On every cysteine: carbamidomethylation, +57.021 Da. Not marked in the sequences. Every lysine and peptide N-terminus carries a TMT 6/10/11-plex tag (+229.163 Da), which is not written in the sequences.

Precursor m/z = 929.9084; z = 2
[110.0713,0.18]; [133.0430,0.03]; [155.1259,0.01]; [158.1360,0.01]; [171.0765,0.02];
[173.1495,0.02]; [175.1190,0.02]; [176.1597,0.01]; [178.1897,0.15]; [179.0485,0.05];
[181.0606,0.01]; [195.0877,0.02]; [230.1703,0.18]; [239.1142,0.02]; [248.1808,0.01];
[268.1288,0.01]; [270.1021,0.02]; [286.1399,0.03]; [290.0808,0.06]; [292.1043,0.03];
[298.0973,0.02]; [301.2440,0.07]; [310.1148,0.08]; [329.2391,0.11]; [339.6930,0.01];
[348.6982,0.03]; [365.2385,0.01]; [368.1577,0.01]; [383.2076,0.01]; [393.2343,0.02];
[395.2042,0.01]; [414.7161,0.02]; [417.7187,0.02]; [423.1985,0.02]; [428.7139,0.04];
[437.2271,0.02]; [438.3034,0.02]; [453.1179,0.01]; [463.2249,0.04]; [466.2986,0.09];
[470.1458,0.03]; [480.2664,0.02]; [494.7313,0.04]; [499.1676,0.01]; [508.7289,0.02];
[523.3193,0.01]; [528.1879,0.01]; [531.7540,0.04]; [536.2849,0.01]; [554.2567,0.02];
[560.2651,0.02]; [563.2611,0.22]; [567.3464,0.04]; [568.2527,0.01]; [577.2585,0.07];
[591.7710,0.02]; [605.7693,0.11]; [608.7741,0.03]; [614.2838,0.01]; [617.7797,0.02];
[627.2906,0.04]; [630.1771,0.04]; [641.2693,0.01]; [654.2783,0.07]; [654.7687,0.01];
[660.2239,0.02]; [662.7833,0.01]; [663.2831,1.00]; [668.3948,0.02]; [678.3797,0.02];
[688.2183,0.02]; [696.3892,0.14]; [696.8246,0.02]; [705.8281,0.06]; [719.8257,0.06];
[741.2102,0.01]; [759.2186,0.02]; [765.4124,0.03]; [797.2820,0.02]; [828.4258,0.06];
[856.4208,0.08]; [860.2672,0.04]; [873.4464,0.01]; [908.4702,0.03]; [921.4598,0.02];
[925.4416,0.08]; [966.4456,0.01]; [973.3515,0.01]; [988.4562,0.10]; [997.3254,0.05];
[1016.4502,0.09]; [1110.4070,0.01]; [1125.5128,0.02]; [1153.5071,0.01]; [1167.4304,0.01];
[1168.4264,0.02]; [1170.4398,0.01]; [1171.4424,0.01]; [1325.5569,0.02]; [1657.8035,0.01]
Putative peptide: VHTECCHGDLLEC
Confidence in the match: 99%
Modified residues: only the fixed ones | Elemental formula: C72[13C]4H120N21[15N]O26S3 | Error: +0.6 ppm | Share of listed intensity explained: 64% | Bond coverage: 11 of 12 | Protein match: Albumin (ALB, P02768) | Protein positions: 265-277 | Protein's organism: Homo sapiens | Measured neutral mass: 1857.802 Da | Termini: one end was not made by the enzyme | Residues the ladder does not order: L11-E12
Annotated peaks:
| m/z | ion |
|---|---|
| 179.0485 | y1+ |
| 329.2391 | b1+ |
| 466.2986 | b2+ |
| 567.3464 | b3+ |
| 696.3892 | b4+ |
| 856.4208 | b5+ |
| 1016.4502 | b6+ |
| 508.7289 | b6++ |
| 1153.5071 | b7+ |
| 577.2585 | b7++ |
| 605.7693 | b8++ |
| 1325.5569 | b9+ |
| 663.2831 | b9++ |
| 719.8257 | b10++ |
| 290.0808 | y2-H2O+ |
| 678.3797 | b4-H2O+ |
| 568.2527 | b7-H2O++ |
| 654.2783 | b9-H2O++ |
| 301.2440 | a1+ |
| 438.3034 | a2+ |
| 668.3948 | a4+ |
| 828.4258 | a5+ |
| 988.4562 | a6+ |
| 1125.5128 | a7+ |
| 195.0877 | HG internal |
| 239.1142 | HT internal |
| 270.1021 | CH-CO internal |
| 286.1399 | GDL internal |
| 298.0973 | CH internal |
| 310.1148 | HGD internal |
| 368.1577 | HTE internal |
| 423.1985 | HGDL internal |
| 470.1458 | CHGD internal |
| 528.1879 | HTEC internal |
| 110.0713 | imm H |
| 133.0430 | imm C(cam) |
| 230.1703 | whole tag |

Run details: Organism: Homo sapiens. Peptides were generated by digestion with trypsin. Acquisition: HCD on Q Exactive.